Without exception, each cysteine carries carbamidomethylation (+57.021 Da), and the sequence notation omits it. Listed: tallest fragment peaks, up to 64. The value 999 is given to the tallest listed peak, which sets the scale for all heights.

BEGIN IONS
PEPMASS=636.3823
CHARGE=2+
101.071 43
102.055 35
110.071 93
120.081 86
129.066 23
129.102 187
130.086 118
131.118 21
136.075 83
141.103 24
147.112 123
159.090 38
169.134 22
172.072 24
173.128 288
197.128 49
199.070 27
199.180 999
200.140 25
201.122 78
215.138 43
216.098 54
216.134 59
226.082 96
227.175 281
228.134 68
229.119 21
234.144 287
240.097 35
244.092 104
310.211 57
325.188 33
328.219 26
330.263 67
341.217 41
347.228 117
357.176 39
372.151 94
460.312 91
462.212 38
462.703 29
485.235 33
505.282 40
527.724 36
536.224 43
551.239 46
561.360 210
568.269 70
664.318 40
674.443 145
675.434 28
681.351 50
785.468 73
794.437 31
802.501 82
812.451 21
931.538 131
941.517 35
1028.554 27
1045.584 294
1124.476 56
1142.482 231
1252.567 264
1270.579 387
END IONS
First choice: LLNEQLTLLSK - 99%
Chemical formula: C57H102N14O18 | Precursor error: +0.3 ppm | Intensity explained: 68% | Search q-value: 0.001 | Protein: Proteasome regulatory particle lid subunit (DASC09_022470, A0AAV5QJY9) | Location: 74-84 | Observed mass: 1270.750 Da | Cleavage: one end was not made by the enzyme
Fragment assignments: 101.07 = Imm-Q, 102.06 = Imm-E, 129.10 = y1-H2O+, 130.09 = y1-NH3+, 147.11 = y1+, 173.13 = internal LS-CO, 197.13 = internal LT-H2O, 199.18 = a2+, 200.14 = internal LN-CO, 201.12 = internal LS, 215.14 = internal LT, 216.10 = internal NE-CO, 216.13 = y2-H2O+, 226.08 = internal NE-H2O, 227.18 = b2+, 228.13 = internal LN, 234.14 = y2+, 244.09 = internal NE, 341.22 = b3+, 347.23 = y3+, 357.18 = internal LNE, 372.15 = internal NEQ, 460.31 = y4+, 485.24 = internal LNEQ, 561.36 = y5+, 674.44 = y6+, 785.47 = y7-NH3+, 794.44 = b7-H2O+, 802.50 = y7+, 812.45 = b7+, 931.54 = y8+, 1028.55 = y9-NH3+, 1045.58 = y9+

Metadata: Biological source: Saccharomycopsis capsularis. The sample: strain: CBS5638; material: cells; treatment: sporulation; time: 24 days; medium: YM agar. Cleaved with trypsin. What were the spectra measured on? Q Exactive. Multiply charged fragments may be listed at their singly charged m/z, since the data were charge-deconvoluted.